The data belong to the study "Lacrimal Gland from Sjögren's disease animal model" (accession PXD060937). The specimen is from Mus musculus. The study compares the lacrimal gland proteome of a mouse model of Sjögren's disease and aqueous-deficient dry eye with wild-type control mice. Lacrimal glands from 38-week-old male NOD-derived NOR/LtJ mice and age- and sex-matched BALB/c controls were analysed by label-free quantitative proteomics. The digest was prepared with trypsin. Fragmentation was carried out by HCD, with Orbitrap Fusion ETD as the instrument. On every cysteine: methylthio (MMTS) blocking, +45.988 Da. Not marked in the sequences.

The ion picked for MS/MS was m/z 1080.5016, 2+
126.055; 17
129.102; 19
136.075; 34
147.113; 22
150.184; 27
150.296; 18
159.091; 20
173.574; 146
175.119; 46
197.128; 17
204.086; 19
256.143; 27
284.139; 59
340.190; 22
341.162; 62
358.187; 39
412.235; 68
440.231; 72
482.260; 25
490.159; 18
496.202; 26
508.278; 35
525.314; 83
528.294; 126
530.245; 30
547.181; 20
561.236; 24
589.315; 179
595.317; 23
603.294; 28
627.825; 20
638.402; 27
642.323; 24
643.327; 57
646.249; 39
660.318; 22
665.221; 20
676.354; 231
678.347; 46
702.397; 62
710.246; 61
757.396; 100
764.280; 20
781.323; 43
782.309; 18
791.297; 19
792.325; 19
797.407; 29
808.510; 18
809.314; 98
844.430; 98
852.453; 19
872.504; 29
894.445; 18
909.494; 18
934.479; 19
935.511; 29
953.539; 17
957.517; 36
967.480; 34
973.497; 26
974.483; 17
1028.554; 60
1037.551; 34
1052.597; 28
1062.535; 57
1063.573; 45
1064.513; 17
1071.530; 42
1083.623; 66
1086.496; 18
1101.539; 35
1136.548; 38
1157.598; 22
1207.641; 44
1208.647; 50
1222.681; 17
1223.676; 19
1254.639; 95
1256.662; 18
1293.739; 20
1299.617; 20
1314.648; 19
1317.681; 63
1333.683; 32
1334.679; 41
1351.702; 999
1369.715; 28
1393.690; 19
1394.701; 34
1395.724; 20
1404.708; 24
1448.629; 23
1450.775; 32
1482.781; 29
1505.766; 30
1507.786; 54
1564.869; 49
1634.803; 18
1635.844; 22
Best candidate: YGCPWGVPPEAISPGNVQSR
Conf.: 99%
Modified residues: only the fixed ones
Elemental formula: C95H142N26O28S2
Precursor mass error: -1.9 ppm
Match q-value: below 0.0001
Source protein: Alpha-mannosidase 2 (Man2a1, P27046)
Taxon: Mus musculus
Observed mass: 2158.989 Da
Labelled peaks: 175.12 (y1 +R) | 757.40 (y7) | 844.43 (y8 +S) | 957.52 (y9 +I) | 1028.55 (y10 +A) | 1157.60 (y11 +E) | 1254.64 (y12 +P) | 627.83 (y12++) | 1351.70 (y13 +P) | 676.35 (y13++) | 1450.78 (y14 +V) | 1507.79 (y15 +G) | 710.25 (b6) | 809.31 (b7 +V) | 643.33 (y6-NH3) | 1333.68 (y13-H2O) | 1334.68 (y13-NH3) | 791.30 (b7-H2O) | 781.32 (a7) | 197.13 (int VP) | 256.14 (int PW-CO) | 284.14 (int PW) | 341.16 (int PWG) | 440.23 (int PWGV) | 490.16 (int GCPW) | 508.28 (int PPEAI) | 136.08 (Imm-Y) | 159.09 (Imm-W)